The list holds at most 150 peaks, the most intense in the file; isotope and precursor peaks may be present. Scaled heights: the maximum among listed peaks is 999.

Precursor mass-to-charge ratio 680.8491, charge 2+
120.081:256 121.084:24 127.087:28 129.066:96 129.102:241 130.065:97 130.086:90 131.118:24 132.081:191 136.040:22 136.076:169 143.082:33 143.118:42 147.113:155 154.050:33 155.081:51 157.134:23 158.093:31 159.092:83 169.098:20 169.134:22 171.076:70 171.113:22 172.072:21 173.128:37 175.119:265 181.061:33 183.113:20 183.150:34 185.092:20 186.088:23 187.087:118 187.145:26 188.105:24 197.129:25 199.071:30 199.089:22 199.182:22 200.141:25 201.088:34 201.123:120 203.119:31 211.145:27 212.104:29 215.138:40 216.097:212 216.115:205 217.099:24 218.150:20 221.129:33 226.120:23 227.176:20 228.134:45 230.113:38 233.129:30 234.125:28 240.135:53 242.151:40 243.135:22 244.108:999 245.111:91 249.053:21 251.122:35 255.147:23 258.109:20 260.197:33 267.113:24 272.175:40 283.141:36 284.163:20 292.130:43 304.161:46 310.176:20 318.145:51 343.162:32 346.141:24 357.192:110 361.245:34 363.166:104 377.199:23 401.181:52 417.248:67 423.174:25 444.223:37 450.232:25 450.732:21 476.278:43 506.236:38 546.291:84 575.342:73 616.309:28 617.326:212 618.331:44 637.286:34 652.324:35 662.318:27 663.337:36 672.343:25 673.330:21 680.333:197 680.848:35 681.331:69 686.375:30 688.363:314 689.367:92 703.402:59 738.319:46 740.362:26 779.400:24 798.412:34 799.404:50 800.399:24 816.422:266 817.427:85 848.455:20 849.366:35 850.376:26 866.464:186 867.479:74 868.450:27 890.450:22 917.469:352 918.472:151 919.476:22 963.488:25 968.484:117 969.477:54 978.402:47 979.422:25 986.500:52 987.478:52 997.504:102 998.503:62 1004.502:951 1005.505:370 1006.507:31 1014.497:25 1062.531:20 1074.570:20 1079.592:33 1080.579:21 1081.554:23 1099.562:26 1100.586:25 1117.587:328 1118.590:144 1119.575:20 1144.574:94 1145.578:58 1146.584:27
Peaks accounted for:
  244.108 b2
  1004.502 y9
  1005.505 y9 M+1
  917.469 y8
  1117.587 y10
  688.363 y6
  816.422 y7
  175.119 y1
  617.326 y5
  216.115 a2
  918.472 y8 M+1
  1118.590 y10 M+1
  201.123 int LS
  357.192 b3
  689.367 y6 M+1
  245.111 b2 M+1
  817.427 y7 M+1
  546.291 y4
  159.092 imm W
  417.248 y3
  986.500 y9-H2O
  987.478 y9-NH3
  304.161 y2
  618.331 y5 M+1
  215.138 int EL-CO
  230.113 int TQ
  173.128 int LS-CO
  444.223 b4
  680.848 parent²⁺
  798.412 y7-H2O
  201.088 int AE
  143.082 int AA
  1006.507 y9 M+2
  158.093 y1-NH3
  212.104 int TQ-H2O
  450.232 y8-H2O²⁺
  243.135 int EL
  919.476 y8 M+2
  450.732 y8-H2O²⁺ M+1
  673.330 b6
  183.113 int LS-H2O
Assignment: GWLSTQAAELER, almost certain
Modifications: none
Molecular formula: C59H93N17O20
Theoretical neutral mass: 1359.6783 Da
Mass error: +3.9 ppm
Neutral mass: 1359.684 Da
Stretches of unproven order: G1-W2

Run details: Conditions of this sample: strain: H9c2. Digestion was done with trypsin. Ion dissociation was performed by HCD.